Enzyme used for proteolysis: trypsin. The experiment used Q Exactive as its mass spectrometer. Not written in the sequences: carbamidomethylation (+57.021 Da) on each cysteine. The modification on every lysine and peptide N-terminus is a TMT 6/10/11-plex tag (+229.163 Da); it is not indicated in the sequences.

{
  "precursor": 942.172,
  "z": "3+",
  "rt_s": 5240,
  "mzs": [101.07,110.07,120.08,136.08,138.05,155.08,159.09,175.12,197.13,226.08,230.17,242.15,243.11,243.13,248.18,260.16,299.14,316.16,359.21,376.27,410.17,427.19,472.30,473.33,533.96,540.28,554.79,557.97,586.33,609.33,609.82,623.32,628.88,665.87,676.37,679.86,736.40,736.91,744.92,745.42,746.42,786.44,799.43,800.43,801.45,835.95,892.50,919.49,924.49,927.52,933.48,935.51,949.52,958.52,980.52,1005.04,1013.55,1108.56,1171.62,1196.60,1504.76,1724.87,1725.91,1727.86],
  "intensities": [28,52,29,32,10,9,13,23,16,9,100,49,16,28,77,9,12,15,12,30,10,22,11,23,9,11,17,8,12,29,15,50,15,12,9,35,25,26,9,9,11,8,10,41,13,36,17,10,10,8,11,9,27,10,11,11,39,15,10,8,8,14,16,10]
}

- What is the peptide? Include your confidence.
  1. EIHHSFQHLLQALNQPSNQLQL (confidence 0.99)

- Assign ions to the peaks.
  101.07 = imm(Q), 110.07 = imm(H), 120.08 = imm(F), 230.17 = tag ion, 242.15 = y2-H2O, 243.13 = y2-NH3, 260.16 = y2, 299.14 = int PSN, 359.21 = b1, 472.30 = b2, 540.28 = int PSNQL, 554.79 = b7^2, 623.32 = b8^2, 679.86 = b9^2, 736.40 = b10^2, 736.91 = b10^2 13C, 746.42 = b4, 799.43 = y7, 800.43 = b11^2, 835.95 = b12^2, 892.50 = b13^2, 949.52 = b14^2, 980.52 = b6, 1005.04 = b15-NH3^2, 1013.55 = b15^2, 1108.56 = b7

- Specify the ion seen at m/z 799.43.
  m/z 799.43 represents y7, namely the last 7 residues (PSNQLQL), charge 1+.

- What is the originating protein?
  Serpin A3-1 (SERPINA3-1, Q9TTE1), residues 108 to 129 (not unique: other genes encoding it, 2).